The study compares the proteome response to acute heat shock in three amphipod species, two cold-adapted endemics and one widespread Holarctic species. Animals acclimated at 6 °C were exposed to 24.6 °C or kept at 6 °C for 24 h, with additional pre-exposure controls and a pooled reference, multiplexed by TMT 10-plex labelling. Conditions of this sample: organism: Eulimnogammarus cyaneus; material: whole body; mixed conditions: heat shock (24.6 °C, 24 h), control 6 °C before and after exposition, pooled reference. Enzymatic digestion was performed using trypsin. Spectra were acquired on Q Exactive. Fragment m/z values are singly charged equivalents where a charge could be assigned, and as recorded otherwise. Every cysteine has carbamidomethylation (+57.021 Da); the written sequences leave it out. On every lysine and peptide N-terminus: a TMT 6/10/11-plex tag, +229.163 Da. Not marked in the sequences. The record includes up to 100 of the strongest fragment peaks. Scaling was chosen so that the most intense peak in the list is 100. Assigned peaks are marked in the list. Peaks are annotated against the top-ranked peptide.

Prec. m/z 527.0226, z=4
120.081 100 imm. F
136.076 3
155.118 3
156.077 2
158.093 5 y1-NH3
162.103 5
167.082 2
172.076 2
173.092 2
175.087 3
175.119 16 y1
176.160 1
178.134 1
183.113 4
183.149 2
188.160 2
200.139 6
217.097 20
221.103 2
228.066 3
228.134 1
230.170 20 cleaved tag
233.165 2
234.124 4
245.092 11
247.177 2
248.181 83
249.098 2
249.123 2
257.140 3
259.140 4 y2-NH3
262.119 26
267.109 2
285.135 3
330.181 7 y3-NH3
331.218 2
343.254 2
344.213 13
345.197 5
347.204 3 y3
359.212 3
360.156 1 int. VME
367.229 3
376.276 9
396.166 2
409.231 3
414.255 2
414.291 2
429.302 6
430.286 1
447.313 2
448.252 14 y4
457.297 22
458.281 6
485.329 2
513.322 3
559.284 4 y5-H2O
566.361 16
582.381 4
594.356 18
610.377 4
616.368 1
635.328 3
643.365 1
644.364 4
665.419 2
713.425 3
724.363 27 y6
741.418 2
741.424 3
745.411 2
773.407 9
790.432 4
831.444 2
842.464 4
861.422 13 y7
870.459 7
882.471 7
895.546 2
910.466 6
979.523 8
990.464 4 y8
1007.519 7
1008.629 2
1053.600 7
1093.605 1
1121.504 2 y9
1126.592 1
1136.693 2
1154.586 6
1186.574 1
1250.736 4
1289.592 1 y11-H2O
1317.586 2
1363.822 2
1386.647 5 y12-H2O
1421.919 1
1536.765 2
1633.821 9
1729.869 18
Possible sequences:
  FNLPPSVMEHFETATR | 90%
Modified residues: only the fixed ones; Chemical formula: C92[13C]4H146N23[15N]O27S; Monoisotopic mass: 2104.0615 Da; Matched intensity: 33%; Backbone bonds with an ion: 7 of 15; Precursor neutral mass: 2104.061 Da